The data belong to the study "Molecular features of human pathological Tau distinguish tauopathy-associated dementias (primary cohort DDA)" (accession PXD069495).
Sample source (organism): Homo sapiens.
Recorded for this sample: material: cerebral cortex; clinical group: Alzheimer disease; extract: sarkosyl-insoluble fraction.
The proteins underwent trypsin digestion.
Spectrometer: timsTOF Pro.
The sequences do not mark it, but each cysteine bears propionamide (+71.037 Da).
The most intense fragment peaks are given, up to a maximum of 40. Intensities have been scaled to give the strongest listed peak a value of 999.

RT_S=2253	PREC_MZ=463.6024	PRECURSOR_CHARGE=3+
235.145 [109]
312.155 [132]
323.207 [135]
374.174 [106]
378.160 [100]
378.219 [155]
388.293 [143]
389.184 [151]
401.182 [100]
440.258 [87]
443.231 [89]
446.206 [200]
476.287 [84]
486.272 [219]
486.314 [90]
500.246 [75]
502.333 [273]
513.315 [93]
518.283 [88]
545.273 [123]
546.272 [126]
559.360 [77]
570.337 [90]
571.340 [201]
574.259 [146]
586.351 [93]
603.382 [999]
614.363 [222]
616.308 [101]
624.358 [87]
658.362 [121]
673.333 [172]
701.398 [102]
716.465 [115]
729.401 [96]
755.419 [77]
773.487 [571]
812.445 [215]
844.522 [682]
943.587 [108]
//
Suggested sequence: GPQYVAGITNLKK
Reliability: secure
Also possible: none close
Share of listed intensity explained: 54%
Source protein: Lactotransferrin (LTF, P02788)
Organism: Homo sapiens
Termini: one end was not made by the enzyme
Order taken from the database: G1-Y4, L11-K13
Ion assignments: y3 (388.293); internal PQY (389.184); b4 (446.206); y4 (502.333); b5 (545.273); y5-NH3 (586.351); y5 (603.382); b6 (616.308); b7 (673.333); y6 (716.465); y7 (773.487); y8 (844.522); y9 (943.587)